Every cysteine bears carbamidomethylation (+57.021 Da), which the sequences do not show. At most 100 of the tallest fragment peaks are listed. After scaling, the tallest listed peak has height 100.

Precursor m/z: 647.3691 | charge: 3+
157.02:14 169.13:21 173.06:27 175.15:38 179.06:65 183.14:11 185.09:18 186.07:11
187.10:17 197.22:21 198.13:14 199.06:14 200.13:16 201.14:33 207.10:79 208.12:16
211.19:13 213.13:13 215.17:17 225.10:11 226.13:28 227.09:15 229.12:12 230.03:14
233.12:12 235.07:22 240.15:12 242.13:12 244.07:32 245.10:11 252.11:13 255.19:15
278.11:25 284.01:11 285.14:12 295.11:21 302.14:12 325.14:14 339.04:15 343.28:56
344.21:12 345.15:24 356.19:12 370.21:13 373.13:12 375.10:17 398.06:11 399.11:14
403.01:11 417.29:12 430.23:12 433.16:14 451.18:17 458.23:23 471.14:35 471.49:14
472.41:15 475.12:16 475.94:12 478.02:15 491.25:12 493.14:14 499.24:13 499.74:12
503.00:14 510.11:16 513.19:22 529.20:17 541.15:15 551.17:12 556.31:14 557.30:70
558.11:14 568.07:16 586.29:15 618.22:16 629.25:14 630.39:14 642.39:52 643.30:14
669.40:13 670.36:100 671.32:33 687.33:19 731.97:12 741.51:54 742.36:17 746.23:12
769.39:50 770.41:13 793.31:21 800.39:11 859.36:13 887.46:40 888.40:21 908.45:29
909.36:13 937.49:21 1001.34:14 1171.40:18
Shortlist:
1. RVTTVLVPSQLQDKNNK (99%)
Modifications: none
Molecular formula: C83H146N26O27
Backbone bonds with an ion: 9 of 16
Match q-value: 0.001
Source protein: Lipopolysaccharide export system protein LptA (lptA, P0ADV3)
Residues: 159-175
Residues the ladder does not order: R1-T3, P8-Q10, D13-K14, N15-K17
Assigned peaks:
375.10  y3
618.22  y5
746.23  y6
859.36  y7
586.29  y10++
179.06  b3++
458.23  b4
557.30  b5
670.36  b6
769.39  b7
558.11  b5 M+1
671.32  b6 M+1
770.41  b7 M+1

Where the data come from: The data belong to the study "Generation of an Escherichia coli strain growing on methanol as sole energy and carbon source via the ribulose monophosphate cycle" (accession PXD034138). Sampled organism(s): Escherichia coli. Conditions of this sample: material: cells. The protease used was trypsin. Mass spectrometer used: Orbitrap Fusion Lumos. Fragments were measured at unit resolution, so match them within 0.5 m/z.